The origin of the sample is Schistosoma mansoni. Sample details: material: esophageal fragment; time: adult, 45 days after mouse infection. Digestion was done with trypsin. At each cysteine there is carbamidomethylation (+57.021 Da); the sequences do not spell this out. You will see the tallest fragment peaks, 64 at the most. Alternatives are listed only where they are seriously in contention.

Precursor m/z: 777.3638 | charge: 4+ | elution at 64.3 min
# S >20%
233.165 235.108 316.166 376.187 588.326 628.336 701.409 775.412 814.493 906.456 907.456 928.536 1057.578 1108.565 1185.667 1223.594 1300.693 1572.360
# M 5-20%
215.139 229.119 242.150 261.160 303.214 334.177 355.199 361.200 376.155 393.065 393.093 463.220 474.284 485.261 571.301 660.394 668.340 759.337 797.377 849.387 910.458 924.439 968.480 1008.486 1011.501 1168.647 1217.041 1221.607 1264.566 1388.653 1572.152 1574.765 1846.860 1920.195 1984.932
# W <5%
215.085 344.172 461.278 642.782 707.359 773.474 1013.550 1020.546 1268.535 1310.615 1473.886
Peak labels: 361.20 is y2 +WR, 474.28 is y3 +I, 588.33 is y4 +N, 701.41 is y5 +I, 814.49 is y6 +L, 928.54 is y7 +N, 1057.58 is y8 +E, 1185.67 is y9 +K, 1300.69 is y10 +D, 1574.77 is y12 +NC, 924.44 is y15 2+ +GES, 1984.93 is y16 +H, 334.18 is b3 +VSF, 1008.49 is b9, 344.17 is y2-NH3, 571.30 is y4-NH3, 1168.65 is y9-NH3, 1264.57 is y21-NH3 2+, 316.17 is b3-H2O, 229.12 is internal LD, 233.17 is internal FL-CO, 235.11 is internal SF, 261.16 is internal FL, 376.16 is internal DIM(ox), 376.19 is internal FLD, 463.22 is internal SFLD
Call: VSFLDIM(ox)EGNHGESNCDKENLINIWR (prob. 0.99)
PTMs: oxidation on M7
Molecular formula: C132H204N38O45S2
Calculated mass: 3105.4284 Da
Precursor error: -0.7 ppm
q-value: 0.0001
Organism: Schistosoma mansoni
Neutral mass: 3105.426 Da
Order not shown by the fragments: V1-F3, L4-G9, G12-S14, N15-C16, W25-R26